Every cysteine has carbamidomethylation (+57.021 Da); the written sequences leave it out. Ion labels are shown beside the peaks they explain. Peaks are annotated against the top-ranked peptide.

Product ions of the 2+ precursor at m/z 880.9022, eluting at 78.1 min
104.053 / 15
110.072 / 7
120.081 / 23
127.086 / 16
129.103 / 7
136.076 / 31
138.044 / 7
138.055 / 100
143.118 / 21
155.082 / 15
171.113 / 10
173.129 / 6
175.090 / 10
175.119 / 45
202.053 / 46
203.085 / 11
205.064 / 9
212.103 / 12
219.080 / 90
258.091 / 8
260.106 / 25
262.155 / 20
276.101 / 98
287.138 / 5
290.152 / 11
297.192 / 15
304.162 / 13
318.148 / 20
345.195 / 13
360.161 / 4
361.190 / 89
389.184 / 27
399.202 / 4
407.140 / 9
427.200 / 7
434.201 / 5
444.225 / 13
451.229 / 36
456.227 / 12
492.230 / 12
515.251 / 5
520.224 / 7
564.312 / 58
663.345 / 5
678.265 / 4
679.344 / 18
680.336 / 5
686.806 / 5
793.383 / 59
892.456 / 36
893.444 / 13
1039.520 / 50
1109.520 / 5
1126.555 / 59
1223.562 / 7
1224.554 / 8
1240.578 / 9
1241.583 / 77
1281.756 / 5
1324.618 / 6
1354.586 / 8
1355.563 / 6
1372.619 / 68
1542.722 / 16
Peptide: no peptide assigned
Neutral mass: 1759.790 Da

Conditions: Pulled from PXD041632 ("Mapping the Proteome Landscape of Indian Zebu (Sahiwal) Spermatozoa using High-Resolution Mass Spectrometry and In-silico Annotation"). The sample derives from Bos taurus. Global proteome profiling of spermatozoa from the Indian zebu cattle breed Sahiwal, aiming at a comprehensive catalogue of sperm proteins with sub-organellar and Gene Ontology annotation. Peptides were fractionated by high pH reversed-phase chromatography and analysed in duplicate; there are no comparison groups. Recorded for this sample: strain: Sahiwal; material: spermatozoa. Peptides were generated by digestion with trypsin. For these measurements the instrument was maXis.